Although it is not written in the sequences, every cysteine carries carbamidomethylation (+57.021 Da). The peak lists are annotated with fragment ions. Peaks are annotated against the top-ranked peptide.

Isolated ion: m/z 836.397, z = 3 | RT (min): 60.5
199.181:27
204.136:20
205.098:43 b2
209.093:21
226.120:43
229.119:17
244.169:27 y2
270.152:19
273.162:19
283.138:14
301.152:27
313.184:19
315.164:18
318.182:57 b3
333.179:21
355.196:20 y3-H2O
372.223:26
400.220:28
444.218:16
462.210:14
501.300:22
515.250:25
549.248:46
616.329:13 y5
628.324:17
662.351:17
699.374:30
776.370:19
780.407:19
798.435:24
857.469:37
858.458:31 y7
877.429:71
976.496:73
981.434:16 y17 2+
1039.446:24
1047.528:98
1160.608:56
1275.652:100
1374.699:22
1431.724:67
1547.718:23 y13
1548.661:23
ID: FGLIDGEEVSEQDTENKKDEPK
Certainty: fairly confident, 90%
Next best: none found
Monoisotopic mass: 2506.1711 Da | Bond coverage: 7 of 21 | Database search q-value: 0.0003 | Taxon: Streptococcus pneumoniae | Precursor neutral mass: 2506.169 Da | Order not shown by the fragments: F1-G2, I4-D5, G6-V9, S10-E15, N16-K17, K18-E20, P21-K22

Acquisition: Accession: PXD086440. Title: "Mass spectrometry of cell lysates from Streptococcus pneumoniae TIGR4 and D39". The study's record names Streptococcus pneumoniae TIGR4 and Streptococcus pneumoniae D39. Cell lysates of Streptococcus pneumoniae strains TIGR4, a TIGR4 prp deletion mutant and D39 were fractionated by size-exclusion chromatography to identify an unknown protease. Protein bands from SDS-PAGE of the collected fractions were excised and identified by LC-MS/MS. Experimental condition: strain: TIGR4; genotype: wild type; material: cell lysate; extract: size-exclusion fractions 4-5, >10 kDa, SDS-PAGE band. The protein sample was treated with trypsin for digestion. The data come from Q Exactive HF.